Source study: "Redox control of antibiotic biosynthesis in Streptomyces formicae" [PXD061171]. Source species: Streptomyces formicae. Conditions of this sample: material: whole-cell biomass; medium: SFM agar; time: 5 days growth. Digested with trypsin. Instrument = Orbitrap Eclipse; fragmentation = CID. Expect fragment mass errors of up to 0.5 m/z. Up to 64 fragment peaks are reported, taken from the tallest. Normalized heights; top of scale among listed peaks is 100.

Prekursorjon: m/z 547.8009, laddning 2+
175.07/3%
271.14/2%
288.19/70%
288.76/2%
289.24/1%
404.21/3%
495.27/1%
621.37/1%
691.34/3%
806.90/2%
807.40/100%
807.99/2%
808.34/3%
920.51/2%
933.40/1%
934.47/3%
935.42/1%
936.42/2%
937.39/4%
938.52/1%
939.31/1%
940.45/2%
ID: [TMTpro]-VGC[Carbamidomethyl]ADIR [confident]
Calculated monoisotopic mass: 1093.5875 Da
Share of listed intensity explained: 87%
Bond coverage: 4 of 6
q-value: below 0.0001
From protein: Neopullulanase / Maltodextrin glucosidase (KY5_2221c, A0A291Q692)
Position in protein: 784-790
Peak labels:
mz,ion
807.40,b5+
288.19,y2+
175.07,y1+
404.21,b1+
691.34,y6+
271.14,y2-NH3+
920.51,b6+
621.37,b3+